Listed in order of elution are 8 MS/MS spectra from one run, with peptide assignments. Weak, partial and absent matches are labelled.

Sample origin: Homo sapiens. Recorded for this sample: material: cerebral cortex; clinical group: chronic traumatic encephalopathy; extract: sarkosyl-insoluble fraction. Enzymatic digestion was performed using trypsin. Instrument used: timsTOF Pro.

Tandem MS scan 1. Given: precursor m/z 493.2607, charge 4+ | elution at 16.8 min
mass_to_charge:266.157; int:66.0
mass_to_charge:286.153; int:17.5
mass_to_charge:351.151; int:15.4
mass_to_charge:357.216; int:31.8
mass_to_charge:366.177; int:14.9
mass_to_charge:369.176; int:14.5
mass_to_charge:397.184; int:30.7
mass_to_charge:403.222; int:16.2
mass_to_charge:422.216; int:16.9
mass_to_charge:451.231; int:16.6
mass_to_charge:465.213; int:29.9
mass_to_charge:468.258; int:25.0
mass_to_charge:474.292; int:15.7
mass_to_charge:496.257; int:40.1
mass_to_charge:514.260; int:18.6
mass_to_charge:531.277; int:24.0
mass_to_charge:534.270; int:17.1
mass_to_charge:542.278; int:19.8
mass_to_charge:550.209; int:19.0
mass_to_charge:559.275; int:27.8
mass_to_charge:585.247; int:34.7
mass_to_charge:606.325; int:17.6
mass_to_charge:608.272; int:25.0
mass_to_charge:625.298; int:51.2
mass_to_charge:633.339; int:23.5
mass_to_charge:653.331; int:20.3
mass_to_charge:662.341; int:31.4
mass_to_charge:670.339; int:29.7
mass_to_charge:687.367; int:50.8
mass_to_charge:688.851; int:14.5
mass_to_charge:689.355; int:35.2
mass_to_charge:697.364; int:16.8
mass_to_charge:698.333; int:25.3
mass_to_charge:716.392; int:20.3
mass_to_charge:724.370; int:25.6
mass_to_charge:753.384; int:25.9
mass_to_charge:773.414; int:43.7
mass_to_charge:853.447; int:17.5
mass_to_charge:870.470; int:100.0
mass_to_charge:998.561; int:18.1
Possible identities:
  C[Propionamide]GS[Dehydrated]LGNIHHKPGGGQVEVK - 35%
Ions assigned: 474.29: y4, 716.39: y7, 773.41: y8, 870.47: y9, 998.56: y10, 585.25: b6, 698.33: b7, 357.22: y3-H2O, 853.45: y9-NH3, 670.34: a7, 397.18: internal PGGGQ, 403.22: internal HHK, 422.22: internal GNIH

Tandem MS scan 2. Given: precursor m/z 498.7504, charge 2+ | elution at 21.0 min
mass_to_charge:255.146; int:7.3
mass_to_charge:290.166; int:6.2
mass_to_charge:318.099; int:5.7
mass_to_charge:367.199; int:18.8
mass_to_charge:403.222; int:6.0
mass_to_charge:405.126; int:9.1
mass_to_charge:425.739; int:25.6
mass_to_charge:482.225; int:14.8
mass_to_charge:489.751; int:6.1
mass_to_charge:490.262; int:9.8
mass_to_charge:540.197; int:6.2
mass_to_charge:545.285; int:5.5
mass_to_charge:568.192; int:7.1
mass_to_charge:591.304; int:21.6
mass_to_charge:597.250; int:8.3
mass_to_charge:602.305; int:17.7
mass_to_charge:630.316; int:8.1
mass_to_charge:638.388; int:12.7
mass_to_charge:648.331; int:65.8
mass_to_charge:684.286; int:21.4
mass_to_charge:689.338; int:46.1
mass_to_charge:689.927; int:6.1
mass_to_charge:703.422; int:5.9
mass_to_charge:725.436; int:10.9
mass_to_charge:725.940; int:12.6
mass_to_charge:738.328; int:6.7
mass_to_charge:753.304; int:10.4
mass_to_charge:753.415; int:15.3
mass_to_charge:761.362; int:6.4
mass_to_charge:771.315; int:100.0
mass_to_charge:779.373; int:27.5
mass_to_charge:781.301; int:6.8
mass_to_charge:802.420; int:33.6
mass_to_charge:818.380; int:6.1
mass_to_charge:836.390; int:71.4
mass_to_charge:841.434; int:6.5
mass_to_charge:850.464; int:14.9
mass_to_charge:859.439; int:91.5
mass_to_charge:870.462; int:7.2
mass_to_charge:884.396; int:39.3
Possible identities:
  HGISGWSPR - 99%
Ions assigned: 545.29: y4, 602.31: y5, 689.34: y6, 802.42: y7, 859.44: y8, 255.15: y2-NH3, 841.43: y8-H2O, 489.75: parent-H2O^2

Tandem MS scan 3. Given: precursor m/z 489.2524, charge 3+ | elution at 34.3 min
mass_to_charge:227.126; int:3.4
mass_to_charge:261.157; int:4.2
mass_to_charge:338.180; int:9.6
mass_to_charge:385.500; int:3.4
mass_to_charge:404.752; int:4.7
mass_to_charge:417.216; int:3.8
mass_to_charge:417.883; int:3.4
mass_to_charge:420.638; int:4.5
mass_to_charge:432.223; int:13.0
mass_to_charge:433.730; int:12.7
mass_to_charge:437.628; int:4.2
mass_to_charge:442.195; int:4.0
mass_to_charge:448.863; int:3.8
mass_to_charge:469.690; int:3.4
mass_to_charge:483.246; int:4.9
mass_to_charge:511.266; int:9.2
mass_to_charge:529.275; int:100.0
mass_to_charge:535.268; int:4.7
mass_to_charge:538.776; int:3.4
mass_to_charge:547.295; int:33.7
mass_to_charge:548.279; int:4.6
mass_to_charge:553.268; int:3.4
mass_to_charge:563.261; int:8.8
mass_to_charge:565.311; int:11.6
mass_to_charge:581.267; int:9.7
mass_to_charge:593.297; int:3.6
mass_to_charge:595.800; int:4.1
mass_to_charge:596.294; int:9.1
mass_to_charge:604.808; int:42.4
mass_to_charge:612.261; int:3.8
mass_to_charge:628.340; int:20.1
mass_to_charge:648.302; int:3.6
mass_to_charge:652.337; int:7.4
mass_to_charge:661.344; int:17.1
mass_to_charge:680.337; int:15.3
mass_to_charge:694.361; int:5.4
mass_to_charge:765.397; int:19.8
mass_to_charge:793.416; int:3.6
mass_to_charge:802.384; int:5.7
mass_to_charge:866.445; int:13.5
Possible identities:
  GSLDNITHVPGGGNK - 99%
Ions assigned: 261.16: y2, 432.22: y5, 529.28: y6, 628.34: y7, 765.40: y8, 866.45: y9, 433.73: y9^2, 547.30: y11^2, 604.81: y12^2, 661.34: y13^2, 538.78: y11-NH3^2, 595.80: y12-H2O^2, 596.29: y12-NH3^2, 652.34: y13-H2O^2, 483.25: parent-H2O^3, 338.18: internal THV

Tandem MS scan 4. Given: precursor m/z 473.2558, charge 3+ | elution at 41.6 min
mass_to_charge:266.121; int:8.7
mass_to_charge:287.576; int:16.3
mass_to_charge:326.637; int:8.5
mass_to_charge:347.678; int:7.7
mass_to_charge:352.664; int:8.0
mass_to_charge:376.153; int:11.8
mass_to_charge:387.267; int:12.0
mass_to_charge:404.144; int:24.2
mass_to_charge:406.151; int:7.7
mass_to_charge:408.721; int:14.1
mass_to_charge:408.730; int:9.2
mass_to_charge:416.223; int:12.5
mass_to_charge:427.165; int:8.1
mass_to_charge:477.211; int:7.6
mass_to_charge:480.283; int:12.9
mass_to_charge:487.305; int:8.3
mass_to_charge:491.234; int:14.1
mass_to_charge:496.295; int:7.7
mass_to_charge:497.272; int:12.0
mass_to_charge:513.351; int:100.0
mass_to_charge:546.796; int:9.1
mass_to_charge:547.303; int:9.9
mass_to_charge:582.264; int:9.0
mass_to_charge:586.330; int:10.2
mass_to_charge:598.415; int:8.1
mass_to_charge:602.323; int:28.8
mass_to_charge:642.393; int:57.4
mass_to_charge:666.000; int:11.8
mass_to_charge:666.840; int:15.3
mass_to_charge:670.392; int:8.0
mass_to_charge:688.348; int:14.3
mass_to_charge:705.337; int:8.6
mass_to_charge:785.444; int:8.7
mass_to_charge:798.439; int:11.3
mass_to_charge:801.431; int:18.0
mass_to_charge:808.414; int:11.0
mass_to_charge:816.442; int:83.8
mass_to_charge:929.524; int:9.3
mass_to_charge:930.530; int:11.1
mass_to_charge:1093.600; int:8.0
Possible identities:
  IT[Dehydrated]EYLC[Propionamide]EPLRK - 60%
  ITE[Dehydrated]YLC[Propionamide]EPLRK - 30%
The site of the modification is ambiguous.
Ions assigned under the best match: 513.35: y4, 642.39: y5, 816.44: y6, 408.72: y6^2, 929.52: y7, 546.80: y8^2, 602.32: b5, 798.44: y6-H2O, 376.15: internal T[Dehydrated]EY, 547.30: y8^2 13C

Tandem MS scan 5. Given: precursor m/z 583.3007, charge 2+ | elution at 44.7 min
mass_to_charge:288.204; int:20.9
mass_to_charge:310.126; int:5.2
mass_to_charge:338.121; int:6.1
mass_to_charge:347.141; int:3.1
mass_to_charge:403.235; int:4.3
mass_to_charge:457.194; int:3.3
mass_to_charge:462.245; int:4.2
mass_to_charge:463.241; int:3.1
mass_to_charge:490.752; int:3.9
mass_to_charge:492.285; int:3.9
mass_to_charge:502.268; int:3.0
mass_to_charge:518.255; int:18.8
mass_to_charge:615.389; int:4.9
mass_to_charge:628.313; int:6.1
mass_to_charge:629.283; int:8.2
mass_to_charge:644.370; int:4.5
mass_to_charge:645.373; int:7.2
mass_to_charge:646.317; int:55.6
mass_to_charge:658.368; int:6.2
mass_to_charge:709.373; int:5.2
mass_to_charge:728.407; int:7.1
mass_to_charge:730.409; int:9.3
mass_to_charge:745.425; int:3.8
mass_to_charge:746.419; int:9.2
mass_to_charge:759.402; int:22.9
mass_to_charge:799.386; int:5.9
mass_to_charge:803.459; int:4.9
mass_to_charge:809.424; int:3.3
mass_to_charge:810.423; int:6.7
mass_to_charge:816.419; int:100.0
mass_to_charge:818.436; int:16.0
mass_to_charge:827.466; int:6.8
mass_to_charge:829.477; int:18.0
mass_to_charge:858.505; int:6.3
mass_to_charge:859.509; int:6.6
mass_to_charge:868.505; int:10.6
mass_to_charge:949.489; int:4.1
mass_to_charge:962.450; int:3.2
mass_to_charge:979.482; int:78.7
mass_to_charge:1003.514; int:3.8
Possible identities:
  SVYGLQN[Deamidated]DIR - 98%
Ions assigned: 288.20: y2, 403.24: y3, 518.26: y4, 646.32: y5, 759.40: y6, 816.42: y7, 979.48: y8, 628.31: y5-H2O, 629.28: y5-NH3, 799.39: y7-NH3, 962.45: y8-NH3, 502.27: b5-H2O

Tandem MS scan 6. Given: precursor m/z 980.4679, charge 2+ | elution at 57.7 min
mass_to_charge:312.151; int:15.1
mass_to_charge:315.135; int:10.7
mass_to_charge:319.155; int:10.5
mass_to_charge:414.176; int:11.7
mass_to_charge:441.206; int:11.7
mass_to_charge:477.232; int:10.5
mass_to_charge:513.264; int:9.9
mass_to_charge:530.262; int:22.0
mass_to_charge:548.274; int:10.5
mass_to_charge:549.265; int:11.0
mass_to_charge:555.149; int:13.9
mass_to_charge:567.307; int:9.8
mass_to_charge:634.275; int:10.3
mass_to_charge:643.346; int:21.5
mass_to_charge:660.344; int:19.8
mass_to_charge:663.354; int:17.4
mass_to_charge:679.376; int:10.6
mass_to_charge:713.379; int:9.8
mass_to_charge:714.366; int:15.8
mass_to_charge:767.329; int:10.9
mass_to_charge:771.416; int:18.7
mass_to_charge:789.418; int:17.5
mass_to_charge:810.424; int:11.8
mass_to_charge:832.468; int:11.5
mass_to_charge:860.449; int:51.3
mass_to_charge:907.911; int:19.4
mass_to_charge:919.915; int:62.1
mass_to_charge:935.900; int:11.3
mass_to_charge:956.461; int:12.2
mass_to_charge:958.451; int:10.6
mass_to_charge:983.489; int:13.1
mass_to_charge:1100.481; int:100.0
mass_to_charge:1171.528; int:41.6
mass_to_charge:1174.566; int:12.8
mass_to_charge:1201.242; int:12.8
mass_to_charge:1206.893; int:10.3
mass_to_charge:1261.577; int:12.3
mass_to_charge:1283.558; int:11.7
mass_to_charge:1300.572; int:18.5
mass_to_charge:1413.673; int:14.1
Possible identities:
  TVFEALQAPAC[Propionamide]HEN[Deamidated]MVK - 60%
Ions assigned: 1100.48: y9, 1171.53: y10, 477.23: b4, 548.27: b5, 789.42: b7, 860.45: b8, 530.26: b5-H2O, 643.35: b6-H2O, 771.42: b7-H2O

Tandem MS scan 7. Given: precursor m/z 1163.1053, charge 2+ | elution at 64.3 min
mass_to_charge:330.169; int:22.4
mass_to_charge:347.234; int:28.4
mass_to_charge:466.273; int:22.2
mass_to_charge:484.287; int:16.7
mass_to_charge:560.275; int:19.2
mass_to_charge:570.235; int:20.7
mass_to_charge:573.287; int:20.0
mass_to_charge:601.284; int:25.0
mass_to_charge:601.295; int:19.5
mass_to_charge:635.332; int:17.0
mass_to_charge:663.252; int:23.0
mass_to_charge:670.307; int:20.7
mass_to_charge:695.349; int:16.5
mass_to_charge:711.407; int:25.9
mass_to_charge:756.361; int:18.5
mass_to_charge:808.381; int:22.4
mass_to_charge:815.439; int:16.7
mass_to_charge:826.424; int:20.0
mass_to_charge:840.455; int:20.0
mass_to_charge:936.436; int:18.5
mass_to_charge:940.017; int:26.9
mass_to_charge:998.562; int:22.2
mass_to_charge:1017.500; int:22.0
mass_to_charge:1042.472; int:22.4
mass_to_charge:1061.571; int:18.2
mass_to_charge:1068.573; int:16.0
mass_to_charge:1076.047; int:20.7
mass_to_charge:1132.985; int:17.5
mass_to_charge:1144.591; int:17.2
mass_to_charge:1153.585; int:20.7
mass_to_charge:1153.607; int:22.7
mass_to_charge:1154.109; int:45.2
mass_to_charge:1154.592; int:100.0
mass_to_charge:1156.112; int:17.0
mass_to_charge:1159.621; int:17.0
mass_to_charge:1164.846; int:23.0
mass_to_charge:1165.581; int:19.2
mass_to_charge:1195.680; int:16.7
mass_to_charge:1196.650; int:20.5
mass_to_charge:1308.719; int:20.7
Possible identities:
  SDKDLETQVIQLNEQVHSLK isolated at M+1 - 40%
Ions assigned: 347.23: y3, 484.29: y4, 711.41: y6, 840.46: y7, 1308.72: y11, 940.02: y16^2, 1061.57: y18^2, 466.27: y4-H2O, 670.31: b6-H2O, 1153.61: parent-H2O^2, 1154.11: parent-NH3^2

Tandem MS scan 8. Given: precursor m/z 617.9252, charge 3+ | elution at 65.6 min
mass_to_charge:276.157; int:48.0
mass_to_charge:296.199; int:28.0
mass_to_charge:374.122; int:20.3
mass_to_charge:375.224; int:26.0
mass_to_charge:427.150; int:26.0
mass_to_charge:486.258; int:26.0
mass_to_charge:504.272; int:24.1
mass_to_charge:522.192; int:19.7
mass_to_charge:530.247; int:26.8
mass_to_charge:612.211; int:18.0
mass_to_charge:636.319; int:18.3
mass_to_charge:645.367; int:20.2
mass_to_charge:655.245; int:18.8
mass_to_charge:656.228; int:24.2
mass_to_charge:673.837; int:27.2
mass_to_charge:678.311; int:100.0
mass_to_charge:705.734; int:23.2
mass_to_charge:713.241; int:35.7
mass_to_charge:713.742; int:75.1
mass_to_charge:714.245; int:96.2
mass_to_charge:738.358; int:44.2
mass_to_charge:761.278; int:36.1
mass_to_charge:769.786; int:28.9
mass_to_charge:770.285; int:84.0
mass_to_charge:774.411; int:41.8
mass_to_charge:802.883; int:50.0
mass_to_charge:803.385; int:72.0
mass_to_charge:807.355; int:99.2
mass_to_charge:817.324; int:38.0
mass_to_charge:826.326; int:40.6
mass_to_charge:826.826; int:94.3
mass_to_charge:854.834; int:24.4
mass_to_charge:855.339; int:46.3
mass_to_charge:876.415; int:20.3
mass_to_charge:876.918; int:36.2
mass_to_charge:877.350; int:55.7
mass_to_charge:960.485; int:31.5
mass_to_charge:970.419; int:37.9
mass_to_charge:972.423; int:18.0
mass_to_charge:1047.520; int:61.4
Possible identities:
  VTLLDASEYEC[Propionamide]EVEK + an iron(III) ion in place of three protons (+52.911 Da) (site open) - 90%
Ions assigned: 276.16: y2, 375.22: y3, 504.27: y4, 678.31: y5, 807.36: y6, 970.42: y7, 713.24: y11^2, 769.79: y12^2, 826.33: y13^2, 486.26: y4-H2O, 761.28: y12-NH3^2, 817.32: y13-H2O^2, 296.20: b3-H2O